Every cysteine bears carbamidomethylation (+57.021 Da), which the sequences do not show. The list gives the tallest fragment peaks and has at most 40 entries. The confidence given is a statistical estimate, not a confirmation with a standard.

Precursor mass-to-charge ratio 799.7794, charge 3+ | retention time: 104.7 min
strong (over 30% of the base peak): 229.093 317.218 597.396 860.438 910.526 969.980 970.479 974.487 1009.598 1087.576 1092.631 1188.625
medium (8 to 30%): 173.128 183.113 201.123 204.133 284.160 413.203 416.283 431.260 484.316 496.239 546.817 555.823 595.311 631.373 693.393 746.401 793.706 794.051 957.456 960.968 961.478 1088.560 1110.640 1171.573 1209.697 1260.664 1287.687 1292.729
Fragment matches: {"974.487": "y9", "597.396": "b5", "1188.625": "y11", "910.526": "b8", "1009.598": "b9", "317.218": "y3", "1087.576": "y10", "860.438": "y8", "229.093": "internal-NN", "1092.631": "b10-H2O", "1110.640": "b10", "1292.729": "b12-H2O", "555.823": "b10++", "1171.573": "y11-NH3", "631.373": "y6", "413.203": "internal-PSEV", "957.456": "y9-NH3", "201.123": "internal-VT", "1209.697": "b11", "484.316": "b4", "173.128": "internal-VT-CO", "546.817": "b10-H2O++", "1287.687": "y12", "746.401": "y7", "416.283": "y4", "183.113": "internal-VT-H2O"}
Top candidate: KLLEIPSEVTVTLNNDNTVAVK - 0.99
Chemical formula: C105H181N27O36
Theoretical neutral mass: 2396.3163 Da
Mass error: +0.0 ppm
Matched intensity: 72%
Backbone bonds with an ion: 13 of 21
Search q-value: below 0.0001
Protein match: Large ribosomal subunit protein uL6 (rplF, A0ABM5M3Q7)
Organism: Bacillus atrophaeus
Neutral mass: 2396.316 Da
Stretches of unproven order: K1-E4, P6-E8, N17-T18, A20-K22

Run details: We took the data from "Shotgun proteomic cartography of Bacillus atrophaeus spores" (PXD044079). The biological source of the sample is Bacillus atrophaeus ATCC 9372. Conditions of this sample: strain: ATCC 9372; material: spores; extract: SDS-PAGE single band, trypsin digest. Peptides were generated by digestion with trypsin. MS used: Q Exactive HF.